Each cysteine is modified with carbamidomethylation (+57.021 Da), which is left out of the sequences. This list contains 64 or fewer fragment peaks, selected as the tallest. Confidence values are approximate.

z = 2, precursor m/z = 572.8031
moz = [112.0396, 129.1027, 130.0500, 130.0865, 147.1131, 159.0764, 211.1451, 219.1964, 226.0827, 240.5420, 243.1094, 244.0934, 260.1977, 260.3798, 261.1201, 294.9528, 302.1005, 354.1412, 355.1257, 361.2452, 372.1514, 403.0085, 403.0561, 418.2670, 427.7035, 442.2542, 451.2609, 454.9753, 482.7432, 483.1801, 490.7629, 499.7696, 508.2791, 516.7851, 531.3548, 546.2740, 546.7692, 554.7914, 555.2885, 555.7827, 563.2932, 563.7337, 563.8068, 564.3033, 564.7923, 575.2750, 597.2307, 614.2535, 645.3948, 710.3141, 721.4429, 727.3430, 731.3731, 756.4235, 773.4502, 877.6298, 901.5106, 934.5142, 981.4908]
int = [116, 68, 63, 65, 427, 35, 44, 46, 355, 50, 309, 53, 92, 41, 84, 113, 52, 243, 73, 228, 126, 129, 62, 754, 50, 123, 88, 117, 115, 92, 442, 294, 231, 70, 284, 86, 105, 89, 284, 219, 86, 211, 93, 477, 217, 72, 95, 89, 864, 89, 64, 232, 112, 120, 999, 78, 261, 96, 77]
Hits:
1. (ac)-SNQQNLGTIK - 99%
Molecular formula: C47H81N15O18 | Calculated mass: 1143.5884 Da | Explained intensity: 63% | Source protein: Ribonucleoside-diphosphate reductase large subunit (RRM1, P23921) | Position in protein: 415-424 | Order taken from the database: none
Fragment annotation:
773.45 y7
645.39 y6
418.27 y4
147.11 y1
226.08 b2-H2O
243.11 internal-NQ
499.77 y9-NH3++
531.35 y5
901.51 y8
354.14 b3-H2O
727.34 b6
508.28 y9++
361.25 y3
372.15 b3
442.25 y8-H2O++
756.42 y7-NH3
597.23 b5-NH3
483.18 b4-NH3
260.20 y2
614.25 b5
710.31 b6-NH3
451.26 y8++
355.13 b3-NH3
129.10 y1-H2O
130.09 y1-NH3
130.05 b1
244.09 b2
159.08 internal-GT

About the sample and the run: The biological source of the sample is Homo sapiens. Protein cleavage by trypsin. MS2 fragmentation method: HCD.